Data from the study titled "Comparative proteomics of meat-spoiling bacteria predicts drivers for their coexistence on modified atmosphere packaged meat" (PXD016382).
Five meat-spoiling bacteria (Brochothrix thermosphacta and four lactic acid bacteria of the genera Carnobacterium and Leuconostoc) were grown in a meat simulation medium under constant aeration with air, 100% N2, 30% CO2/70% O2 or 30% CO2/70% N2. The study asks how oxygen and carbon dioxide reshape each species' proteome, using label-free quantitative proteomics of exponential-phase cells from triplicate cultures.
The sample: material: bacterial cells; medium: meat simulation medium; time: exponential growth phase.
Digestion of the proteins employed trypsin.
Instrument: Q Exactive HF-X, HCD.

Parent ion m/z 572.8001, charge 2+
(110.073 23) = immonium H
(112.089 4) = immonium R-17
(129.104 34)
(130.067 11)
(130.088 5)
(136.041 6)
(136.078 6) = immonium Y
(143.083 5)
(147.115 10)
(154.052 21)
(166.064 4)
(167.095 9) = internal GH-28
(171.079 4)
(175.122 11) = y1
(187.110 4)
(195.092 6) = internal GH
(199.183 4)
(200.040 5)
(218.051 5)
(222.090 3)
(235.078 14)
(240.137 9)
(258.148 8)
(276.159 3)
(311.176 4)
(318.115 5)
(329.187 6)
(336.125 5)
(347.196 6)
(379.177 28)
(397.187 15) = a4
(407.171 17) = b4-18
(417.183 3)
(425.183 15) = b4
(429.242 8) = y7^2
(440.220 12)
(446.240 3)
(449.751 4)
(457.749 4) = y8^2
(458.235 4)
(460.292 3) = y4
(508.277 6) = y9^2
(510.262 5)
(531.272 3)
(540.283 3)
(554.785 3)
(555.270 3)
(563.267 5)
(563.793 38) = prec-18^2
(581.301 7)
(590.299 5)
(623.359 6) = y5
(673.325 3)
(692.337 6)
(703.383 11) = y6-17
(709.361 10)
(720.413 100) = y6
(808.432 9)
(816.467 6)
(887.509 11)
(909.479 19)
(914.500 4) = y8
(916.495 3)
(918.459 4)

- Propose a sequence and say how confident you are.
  {"ETGHPYTALR": "confident, 99%"}
Likely interfering peptide: SM(ox)TVQAYAEK (2+, m/z 572.28): 147.115 y1, 235.078 b2, 276.159 y2, 336.125 b3, 347.196 y3, 510.262 y4, 581.301 y5, 709.361 y6, 808.432 y7, 909.479 y8